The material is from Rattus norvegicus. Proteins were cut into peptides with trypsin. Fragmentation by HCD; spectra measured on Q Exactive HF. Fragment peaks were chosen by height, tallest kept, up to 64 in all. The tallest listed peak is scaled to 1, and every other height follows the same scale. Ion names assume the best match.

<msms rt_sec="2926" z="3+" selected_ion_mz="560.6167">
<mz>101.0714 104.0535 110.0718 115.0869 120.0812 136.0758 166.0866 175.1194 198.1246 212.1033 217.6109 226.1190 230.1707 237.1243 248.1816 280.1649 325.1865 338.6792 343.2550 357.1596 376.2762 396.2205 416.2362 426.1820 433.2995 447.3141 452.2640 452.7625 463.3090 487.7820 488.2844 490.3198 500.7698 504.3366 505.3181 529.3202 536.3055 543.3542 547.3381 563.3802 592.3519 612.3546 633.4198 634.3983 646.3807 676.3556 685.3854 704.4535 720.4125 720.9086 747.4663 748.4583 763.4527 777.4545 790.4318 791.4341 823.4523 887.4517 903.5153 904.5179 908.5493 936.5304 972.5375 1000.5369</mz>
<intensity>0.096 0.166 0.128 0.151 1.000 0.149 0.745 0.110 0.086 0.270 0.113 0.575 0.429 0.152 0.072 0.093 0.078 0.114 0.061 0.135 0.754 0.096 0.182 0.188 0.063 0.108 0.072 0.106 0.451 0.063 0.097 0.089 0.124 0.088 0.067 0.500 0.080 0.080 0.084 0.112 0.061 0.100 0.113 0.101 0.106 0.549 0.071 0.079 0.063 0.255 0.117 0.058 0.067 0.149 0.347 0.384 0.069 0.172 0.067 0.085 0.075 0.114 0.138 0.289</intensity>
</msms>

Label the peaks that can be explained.
166.0866 y1 +F, 237.1243 y2 +A, 416.2362 b2 +(+229.16)-GE, 529.3202 b3 +I, 676.3556 b4 +M(+15.99), 887.4517 b6 +PN, 1000.5369 b7 +I, 612.3546 b4-CH4SO, 823.4523 b6-CH4SO, 972.5375 a7, 325.1865 int(PNI), 357.1596 int(PQM), 101.0714 Imm-Q, 104.0535 Imm-M, 120.0812 Imm-F, 230.1707 tag ion

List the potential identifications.
(+229.16)-GEIM(+15.99)PNIPQMSAF (99%)

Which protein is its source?
Maltose/maltodextrin-binding periplasmic protein (malE, P0AEX9, Escherichia coli), residues 353 to 365.

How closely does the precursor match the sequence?
m/z calculated: 560.6160. Resulting error: +1.3 ppm.

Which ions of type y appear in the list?
y1 and y2.